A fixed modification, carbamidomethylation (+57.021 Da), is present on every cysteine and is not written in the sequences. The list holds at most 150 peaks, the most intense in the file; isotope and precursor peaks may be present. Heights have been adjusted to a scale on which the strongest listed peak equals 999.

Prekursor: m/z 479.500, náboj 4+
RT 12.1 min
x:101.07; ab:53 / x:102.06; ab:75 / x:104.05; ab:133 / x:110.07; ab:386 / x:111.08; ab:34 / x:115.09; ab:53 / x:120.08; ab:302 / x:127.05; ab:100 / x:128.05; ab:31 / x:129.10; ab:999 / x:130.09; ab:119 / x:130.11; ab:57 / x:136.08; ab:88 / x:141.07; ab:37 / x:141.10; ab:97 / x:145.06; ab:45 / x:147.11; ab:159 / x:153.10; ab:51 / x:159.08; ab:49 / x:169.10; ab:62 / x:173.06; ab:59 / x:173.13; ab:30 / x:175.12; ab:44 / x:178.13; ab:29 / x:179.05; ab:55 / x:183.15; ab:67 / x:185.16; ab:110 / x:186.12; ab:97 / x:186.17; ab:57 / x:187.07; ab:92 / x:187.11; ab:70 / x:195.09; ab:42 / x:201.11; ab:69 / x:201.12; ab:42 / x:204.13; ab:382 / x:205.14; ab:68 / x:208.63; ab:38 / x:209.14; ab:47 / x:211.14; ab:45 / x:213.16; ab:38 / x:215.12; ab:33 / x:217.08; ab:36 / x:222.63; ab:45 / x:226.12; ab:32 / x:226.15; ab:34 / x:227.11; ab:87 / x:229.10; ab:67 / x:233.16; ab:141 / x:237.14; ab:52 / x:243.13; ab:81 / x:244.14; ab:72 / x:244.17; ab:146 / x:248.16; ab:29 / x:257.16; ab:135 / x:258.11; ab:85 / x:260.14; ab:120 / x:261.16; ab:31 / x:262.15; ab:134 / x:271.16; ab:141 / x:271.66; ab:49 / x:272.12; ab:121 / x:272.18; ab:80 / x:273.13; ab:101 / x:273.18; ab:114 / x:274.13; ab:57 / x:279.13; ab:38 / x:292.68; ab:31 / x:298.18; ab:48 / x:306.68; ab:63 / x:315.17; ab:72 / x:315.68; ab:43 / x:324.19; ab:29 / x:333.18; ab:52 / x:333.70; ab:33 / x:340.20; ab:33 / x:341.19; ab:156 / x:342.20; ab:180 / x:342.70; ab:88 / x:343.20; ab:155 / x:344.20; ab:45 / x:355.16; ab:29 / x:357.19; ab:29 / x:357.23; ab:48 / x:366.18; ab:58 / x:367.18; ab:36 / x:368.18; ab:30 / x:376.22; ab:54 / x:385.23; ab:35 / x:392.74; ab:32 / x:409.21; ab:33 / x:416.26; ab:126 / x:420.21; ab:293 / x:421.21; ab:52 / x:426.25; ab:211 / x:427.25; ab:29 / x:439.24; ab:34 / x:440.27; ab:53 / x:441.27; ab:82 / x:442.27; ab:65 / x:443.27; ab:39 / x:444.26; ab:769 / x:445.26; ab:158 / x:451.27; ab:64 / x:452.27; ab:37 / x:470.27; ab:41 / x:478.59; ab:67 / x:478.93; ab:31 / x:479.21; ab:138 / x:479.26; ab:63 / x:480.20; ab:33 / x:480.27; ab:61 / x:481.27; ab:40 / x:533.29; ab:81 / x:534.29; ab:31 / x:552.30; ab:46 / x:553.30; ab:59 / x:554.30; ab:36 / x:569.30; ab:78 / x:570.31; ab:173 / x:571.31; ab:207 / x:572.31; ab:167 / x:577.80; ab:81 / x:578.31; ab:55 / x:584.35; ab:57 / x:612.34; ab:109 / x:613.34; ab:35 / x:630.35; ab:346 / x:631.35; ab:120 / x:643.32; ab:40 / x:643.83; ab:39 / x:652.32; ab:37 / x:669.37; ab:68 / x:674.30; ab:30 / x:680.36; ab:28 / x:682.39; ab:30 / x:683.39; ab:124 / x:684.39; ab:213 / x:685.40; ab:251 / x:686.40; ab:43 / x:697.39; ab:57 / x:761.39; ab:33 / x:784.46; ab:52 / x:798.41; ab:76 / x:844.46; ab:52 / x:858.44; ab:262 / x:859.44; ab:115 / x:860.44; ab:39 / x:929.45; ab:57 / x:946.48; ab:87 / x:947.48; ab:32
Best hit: SRLSPAGEMKPMPLSEGK 0.99
Molecular formula: C81H139N23O26S2 | Calculated monoisotopic mass: 1913.9703 Da | Share of listed intensity explained: 47% | Bond coverage: 14 of 17 | Taxon: Homo sapiens
Ions assigned:
  102.06 E immonium
  104.05 M immonium
  129.10 y1-H2O
  130.09 y1-NH3
  130.11 y1-H2O isotope
  147.11 y1
  186.12 y2-H2O
  187.11 y2-NH3
  204.13 y2
  205.14 y2 isotope
  222.63 b4^2+
  226.12 internal PAG
  227.11 b2-NH3
  258.11 internal AGE
  262.15 b5-H2O^2+
  271.16 b5^2+
  271.66 b5^2+ isotope
  298.18 internal LSP
  306.68 b6^2+
  315.17 y3-H2O
  315.68 y6^2+
  333.18 y3
  340.20 b3-NH3
  355.16 internal PAGE
  416.26 a4
  420.21 y4
  421.21 y4 isotope
  426.25 b4-H2O
  427.25 b4-H2O isotope
  439.24 internal PMPL
  444.26 b4
  445.26 b4 isotope
  533.29 y5
  534.29 y5 isotope
  577.80 b11^2+
  578.31 b11^2+ isotope
  584.35 a6
  612.34 b6
  613.34 b6 isotope
  630.35 y6
  631.35 y6 isotope
  643.32 b12^2+
  643.83 b12^2+ isotope
  652.32 y12^2+
  669.37 b7
  761.39 y7
  798.41 b8
  858.44 y8
  859.44 y8 isotope
  860.44 y8 2nd isotope
  929.45 b9

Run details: In terms of species, the sample is from Homo sapiens. The peptides result from digestion with trypsin. The spectra come from Q Exactive, and fragmentation was by HCD.